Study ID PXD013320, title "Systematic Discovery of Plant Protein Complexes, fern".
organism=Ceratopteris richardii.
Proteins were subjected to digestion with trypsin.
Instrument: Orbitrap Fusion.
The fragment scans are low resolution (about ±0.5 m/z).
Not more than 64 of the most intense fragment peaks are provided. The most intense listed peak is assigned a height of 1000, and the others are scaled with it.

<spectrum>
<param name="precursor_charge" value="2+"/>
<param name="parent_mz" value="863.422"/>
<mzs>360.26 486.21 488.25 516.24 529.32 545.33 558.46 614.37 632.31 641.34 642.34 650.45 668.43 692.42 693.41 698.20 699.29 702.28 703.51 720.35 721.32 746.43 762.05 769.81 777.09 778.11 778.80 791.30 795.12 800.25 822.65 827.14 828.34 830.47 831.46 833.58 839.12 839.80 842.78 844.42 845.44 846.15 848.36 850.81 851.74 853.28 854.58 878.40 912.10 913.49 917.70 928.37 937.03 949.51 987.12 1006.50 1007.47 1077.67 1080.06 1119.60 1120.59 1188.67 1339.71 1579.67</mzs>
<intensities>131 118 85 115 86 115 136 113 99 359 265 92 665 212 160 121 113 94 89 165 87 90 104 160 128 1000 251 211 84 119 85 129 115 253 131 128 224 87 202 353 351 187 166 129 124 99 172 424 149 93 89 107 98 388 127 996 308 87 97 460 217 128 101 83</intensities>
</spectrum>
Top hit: VGETGYIGASPMLESSK
Estimated confidence: high, 99%
Mods: none | Calculated monoisotopic mass: 1724.8291 Da | Intensity explained: 37% | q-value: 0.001 | Protein's organism: Ceratopteris richardii | Measured neutral mass: 1724.829 Da | Cleavage: one end was not made by the enzyme | Residues the ladder does not order: V1-T4, G5-Y6, P11-S16
Explained peaks: 791.30 is y7; 878.40 is y8; 949.51 is y9; 1006.50 is y10; 1119.60 is y11; 1339.71 is y13; 720.35 is b7; 848.36 is b9; 1579.67 is b16; 545.33 is y5-H2O; 702.28 is b7-H2O; 830.47 is b9-H2O; 692.42 is a7; 854.58 is prec-H2O 2+; 721.32 is b7 iso1; 831.46 is b9-H2O iso1; 1007.47 is y10 iso1; 1120.59 is y11 iso1